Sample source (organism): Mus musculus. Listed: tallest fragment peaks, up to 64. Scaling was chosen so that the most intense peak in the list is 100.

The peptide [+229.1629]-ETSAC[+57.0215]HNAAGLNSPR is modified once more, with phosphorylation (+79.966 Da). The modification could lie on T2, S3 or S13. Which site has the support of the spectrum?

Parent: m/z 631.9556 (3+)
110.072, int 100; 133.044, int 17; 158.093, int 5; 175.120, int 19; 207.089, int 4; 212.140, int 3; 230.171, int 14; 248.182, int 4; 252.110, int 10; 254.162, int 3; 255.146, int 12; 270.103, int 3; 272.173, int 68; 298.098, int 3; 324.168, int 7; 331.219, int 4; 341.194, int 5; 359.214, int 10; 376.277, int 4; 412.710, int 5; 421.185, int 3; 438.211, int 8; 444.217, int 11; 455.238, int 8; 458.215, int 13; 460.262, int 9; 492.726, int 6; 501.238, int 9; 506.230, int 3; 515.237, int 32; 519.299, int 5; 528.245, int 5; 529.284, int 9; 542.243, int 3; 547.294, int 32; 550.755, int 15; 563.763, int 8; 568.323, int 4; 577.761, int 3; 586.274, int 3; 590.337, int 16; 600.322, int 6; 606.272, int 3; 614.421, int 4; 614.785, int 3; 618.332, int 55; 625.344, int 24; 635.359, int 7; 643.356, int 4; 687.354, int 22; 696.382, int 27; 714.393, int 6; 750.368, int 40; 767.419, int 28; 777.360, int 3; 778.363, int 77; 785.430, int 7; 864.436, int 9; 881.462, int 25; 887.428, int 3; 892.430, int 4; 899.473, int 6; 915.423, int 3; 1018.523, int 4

A modification at S13 accounts for b(7)++ at 515.237, b(4) at 618.332 and b(5) at 778.363, whereas one at S3 does not. Compatible with b(7)++ at 515.237, b(4) at 618.332 and b(5) at 778.363: S13. Not compatible: T2. S13 is the site: [+229.1629]-ETSAC[+57.0215]HNAAGLNS[+79.9663]PR.

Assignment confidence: very strong
Fragment annotation: Imm-H = 110.072 | b(5) = 778.363 | y(2) = 272.173 | b(4) = 618.332 | a(5) = 750.368 | b(7)++ = 515.237 | b(3) = 547.294 | y(8)-H3PO4 = 767.419 | y(7)-H3PO4 = 696.382 | y(9)-H3PO4 = 881.462 | y(6)-H3PO4 = 625.344 | y(1) = 175.120 | Imm-C(cam) = 133.044 | a(4) = 590.337 | b(8)++ = 550.755 | intact tag = 230.171 | b(6)++ = 458.215 | y(2)-NH3 = 255.146 | b(1) = 359.214 | int. HN = 252.110 | b(2) = 460.262 | b(3)-H2O = 529.284 | y(4)-H3PO4 = 455.238 | b(4)-H2O = 600.322 | y(1)-NH3 = 158.093 | a(3) = 519.299 | y(3)-H3PO4 = 341.194 | a(1) = 331.219 | y(5)-H3PO4 = 568.323 | y(10)-H3PO4 = 1018.523 | int. C[+57.0215]H-CO = 270.103 | y(2)-H2O = 254.162 | b(6) = 915.423 | b(9)-NH3++ = 577.761 | b(10)++ = 614.785 | int. C[+57.0215]H = 298.098 | b(8)-NH3++ = 542.243 | b(9)++ = 586.274 | a(6) = 887.428 | b(10)-NH3++ = 606.272 | b(7)-H2O++ = 506.230